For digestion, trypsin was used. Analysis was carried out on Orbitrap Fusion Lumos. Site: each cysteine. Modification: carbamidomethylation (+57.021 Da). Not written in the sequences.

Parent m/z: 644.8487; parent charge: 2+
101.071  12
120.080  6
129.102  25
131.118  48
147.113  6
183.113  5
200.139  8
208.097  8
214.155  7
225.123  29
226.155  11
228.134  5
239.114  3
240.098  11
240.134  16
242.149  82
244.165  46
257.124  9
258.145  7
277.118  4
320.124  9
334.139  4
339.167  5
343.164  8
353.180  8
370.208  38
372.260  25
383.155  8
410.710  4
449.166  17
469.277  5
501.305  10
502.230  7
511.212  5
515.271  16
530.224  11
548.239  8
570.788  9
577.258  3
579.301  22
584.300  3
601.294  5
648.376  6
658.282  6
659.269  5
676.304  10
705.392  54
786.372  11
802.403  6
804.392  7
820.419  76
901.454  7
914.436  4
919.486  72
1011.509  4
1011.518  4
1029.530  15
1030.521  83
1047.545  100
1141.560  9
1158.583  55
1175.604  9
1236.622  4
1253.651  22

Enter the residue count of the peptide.
11 residues long.

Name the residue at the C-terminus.
Lysine, i.e. K.

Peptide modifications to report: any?
No, there is none to report.

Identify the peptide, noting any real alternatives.
LQQVDGFEKPK
Estimated confidence: 99%

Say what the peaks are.
147.113 -> y1, 244.165 -> y2, 372.260 -> y3, 501.305 -> y4, 648.376 -> y5, 705.392 -> y6, 820.419 -> y7, 410.710 -> y7²⁺, 919.486 -> y8, 1047.545 -> y9, 1175.604 -> y10, 242.149 -> b2, 370.208 -> b3, 469.277 -> b4, 584.300 -> b5, 129.102 -> y1-H2O, 226.155 -> y2-H2O, 802.403 -> y7-H2O, 1029.530 -> y9-H2O, 1030.521 -> y9-NH3, 515.271 -> y9-H2O²⁺, 1158.583 -> y10-NH3, 579.301 -> y10-H2O²⁺, 225.123 -> b2-NH3, 353.180 -> b3-NH3, 214.155 -> a2, 200.139 -> internal QV-CO, 228.134 -> internal QV, 240.134 -> internal EK-H2O, 257.124 -> internal QQ, 258.145 -> internal EK, 277.118 -> internal FE, 320.124 -> internal DGF, 334.139 -> internal GFE, 343.164 -> internal QVD, 449.166 -> internal DGFE, 101.071 -> imm. Q, 120.080 -> imm. F

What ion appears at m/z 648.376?
Peak at m/z 648.376, assigned y5: the last 5 residues (FEKPK), charge 1+.

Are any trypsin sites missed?
Missed cleavages: none.

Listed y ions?
y1, y2, y3, y4, y5, y6, y7, y8, y9 and y10.

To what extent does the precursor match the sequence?
Expected m/z 644.8484; deviation +0.4 ppm.